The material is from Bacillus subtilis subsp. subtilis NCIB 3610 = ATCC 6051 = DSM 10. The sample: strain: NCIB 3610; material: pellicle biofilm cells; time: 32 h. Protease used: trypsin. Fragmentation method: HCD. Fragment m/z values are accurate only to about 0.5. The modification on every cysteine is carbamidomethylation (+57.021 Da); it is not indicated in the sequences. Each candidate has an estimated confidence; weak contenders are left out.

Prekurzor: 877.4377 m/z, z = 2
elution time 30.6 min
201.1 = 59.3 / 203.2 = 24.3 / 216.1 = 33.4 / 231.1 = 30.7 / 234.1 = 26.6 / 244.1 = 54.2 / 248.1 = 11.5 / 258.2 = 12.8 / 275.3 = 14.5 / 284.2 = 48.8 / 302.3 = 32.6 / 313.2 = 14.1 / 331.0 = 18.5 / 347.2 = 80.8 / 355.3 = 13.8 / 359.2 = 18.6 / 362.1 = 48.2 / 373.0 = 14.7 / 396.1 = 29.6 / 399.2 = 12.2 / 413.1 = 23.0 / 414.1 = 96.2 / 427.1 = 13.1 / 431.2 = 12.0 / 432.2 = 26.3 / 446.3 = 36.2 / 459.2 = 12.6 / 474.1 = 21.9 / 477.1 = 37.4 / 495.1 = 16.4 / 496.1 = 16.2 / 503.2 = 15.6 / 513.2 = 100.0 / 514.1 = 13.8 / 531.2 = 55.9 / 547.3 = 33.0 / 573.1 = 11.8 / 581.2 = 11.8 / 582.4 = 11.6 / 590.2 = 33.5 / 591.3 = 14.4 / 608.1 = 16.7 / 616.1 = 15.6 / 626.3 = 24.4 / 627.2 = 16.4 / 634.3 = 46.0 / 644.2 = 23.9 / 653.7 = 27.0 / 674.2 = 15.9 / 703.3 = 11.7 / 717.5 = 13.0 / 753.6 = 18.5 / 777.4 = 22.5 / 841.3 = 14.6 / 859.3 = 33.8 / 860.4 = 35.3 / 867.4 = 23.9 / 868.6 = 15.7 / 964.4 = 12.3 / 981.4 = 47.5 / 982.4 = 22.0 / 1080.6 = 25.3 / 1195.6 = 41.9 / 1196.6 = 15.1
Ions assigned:
ion	m/z
y2	275.3
y3	362.1
y4	477.1
y5	590.2
y6	753.6
y7	867.4
y8	981.4
y9	1080.6
y10	1195.6
y13^2	777.4
b2	201.1
b3	302.3
b4	431.2
b6	674.2
y2-NH3	258.2
y4-H2O	459.2
y8-NH3	964.4
b3-H2O	284.2
b4-H2O	413.1
a5	531.2
y5 isotope	591.3
y8 isotope	982.4
y10 isotope	1196.6
Top candidate: TVTEQDVNNYLDSKK 0.99
Chemical formula: C74H120N20O29; Monoisotopic mass: 1752.8530 Da; Bond coverage: 12 of 14; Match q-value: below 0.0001; Protein's organism: Bacillus subtilis; Residues whose order the peaks leave open: T1-V2